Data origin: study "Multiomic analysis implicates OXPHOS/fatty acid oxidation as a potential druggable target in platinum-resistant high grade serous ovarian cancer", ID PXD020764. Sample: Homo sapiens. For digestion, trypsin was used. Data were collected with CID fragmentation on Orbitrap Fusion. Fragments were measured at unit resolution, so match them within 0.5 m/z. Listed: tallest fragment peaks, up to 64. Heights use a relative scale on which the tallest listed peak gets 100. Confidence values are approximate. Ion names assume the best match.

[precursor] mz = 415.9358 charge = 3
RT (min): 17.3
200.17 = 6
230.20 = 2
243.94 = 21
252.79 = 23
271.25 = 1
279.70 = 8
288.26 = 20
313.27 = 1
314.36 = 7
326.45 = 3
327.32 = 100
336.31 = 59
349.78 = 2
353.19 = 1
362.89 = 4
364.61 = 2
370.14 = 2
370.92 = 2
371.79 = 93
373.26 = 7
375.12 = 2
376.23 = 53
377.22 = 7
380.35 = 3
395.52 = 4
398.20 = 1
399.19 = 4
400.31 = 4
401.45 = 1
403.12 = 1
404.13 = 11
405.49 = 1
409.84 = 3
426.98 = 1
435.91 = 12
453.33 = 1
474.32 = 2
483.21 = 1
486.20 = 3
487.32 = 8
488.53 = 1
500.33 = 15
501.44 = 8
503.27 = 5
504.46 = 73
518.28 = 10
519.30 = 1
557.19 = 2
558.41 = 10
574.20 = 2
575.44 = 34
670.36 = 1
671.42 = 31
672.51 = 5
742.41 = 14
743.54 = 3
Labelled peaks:
  376.23 y(1) +K(tmt)
  504.46 y(3) +GA
  252.79 y(3)++
  575.44 y(4) +A
  288.26 y(4)++
  373.26 y(5)++ +K(ac)
  671.42 b(4)
  336.31 b(4)++
  742.41 b(5) +A
  371.79 b(5)++
  435.91 b(7)++ +GA
  487.32 y(3)-NH3
  558.41 y(4)-NH3
  327.32 b(4)-H2O++
  377.22 y(1) M+1
  672.51 b(4) M+1
  743.54 b(5) M+1
Sequence: (tmt)-GLTK(ac)AGAK(tmt)
Reliability: 0.99
Other candidates: n/a
PTMs: a TMT 6/10/11-plex tag on the N-terminus, acetylation on K4 and a TMT 6/10/11-plex tag on K8 | Elemental formula: C50[13C]8H102N12[15N]2O15 | Error: -0.2 ppm | From protein: Junctophilin-2 (JPH2, Q9BR39) | Species: Homo sapiens | Measured neutral mass: 1244.786 Da